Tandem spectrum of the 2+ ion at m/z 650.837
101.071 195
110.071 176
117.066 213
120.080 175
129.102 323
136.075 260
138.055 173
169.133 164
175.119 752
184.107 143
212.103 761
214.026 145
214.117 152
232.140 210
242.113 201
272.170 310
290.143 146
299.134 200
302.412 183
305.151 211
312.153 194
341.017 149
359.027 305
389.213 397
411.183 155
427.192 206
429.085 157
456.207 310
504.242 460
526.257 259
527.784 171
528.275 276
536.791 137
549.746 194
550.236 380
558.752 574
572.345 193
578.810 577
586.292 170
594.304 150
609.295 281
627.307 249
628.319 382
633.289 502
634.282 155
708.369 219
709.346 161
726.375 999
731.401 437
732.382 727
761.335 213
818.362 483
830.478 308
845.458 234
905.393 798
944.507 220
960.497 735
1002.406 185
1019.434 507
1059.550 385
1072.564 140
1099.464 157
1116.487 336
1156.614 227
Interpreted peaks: a_2 at 117.066; y_1 at 175.119; a_3 at 214.117; b_3 at 242.113; y_2 at 272.170; internal-PVD at 312.153; b_5 at 456.207; y_5 at 572.345; y_10²⁺ at 578.810; y_6 at 732.382; y_7 at 845.458; y_8 at 960.497; y_9 at 1059.550; y_10 at 1156.614
Candidate: GSPVDIC[Carbamidomethyl]TAKPR
Match probability: 99%
Modified residues: carbamidomethylation on C7 | Chemical formula: C54H93N17O18S | Calculated monoisotopic mass: 1299.6605 Da | Intensity explained: 27% | Cleavages seen: 8 of 11 | Measured neutral mass: 1299.659 Da

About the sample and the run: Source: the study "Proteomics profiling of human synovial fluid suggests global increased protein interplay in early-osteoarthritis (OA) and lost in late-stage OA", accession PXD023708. The sample analysed here came from Homo sapiens. Conditions of this sample: material: synovial fluid; clinical group: knee osteoarthritis. Protein cleavage by trypsin. Fragmentation by HCD; spectra measured on Q Exactive HF-X.